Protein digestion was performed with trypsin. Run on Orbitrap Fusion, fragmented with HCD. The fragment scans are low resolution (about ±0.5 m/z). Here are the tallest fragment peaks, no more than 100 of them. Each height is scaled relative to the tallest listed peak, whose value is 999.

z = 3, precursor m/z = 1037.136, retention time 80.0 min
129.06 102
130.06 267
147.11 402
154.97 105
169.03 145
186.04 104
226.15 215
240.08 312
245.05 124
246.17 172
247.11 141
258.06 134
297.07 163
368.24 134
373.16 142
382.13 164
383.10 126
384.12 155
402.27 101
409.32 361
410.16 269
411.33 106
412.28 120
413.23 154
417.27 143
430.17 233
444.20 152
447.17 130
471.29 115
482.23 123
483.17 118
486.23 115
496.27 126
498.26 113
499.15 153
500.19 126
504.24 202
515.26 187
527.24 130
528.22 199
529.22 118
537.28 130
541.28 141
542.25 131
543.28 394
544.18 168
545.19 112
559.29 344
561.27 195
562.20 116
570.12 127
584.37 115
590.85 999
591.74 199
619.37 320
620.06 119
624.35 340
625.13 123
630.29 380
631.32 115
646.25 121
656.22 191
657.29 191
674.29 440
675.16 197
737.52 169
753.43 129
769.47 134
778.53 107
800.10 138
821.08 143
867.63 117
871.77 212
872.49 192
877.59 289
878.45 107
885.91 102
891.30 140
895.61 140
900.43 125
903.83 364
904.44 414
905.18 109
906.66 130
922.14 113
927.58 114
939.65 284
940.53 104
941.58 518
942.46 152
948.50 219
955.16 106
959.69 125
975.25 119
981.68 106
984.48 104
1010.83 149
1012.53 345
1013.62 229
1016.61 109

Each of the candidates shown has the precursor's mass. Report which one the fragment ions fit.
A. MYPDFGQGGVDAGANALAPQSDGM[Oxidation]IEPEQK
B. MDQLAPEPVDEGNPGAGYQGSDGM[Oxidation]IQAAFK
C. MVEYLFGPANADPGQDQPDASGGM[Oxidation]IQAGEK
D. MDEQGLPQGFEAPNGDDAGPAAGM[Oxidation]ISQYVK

D; MDEQGLPQGFEAPNGDDAGPAAGM[Oxidation]ISQYVK. Compare the matched b and y ions: 3 for A, 9 for B, 2 for C and 19 for D.

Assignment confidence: 0.99
Peak identities: {"y11^2": 590.85, "y8": 941.58, "b6": 674.29, "y1": 147.11, "y18^2": 903.83, "y3": 409.32, "y9": 1012.53, "y5": 624.35, "y12^2": 619.37, "y19^2": 939.65, "y1-NH3": 130.06, "y9 M+1": 1013.62, "b4": 504.24, "b6 M+1": 675.16, "b5": 561.27, "y2": 246.17, "y6": 737.52, "y8 M+1": 942.46, "y4": 537.28}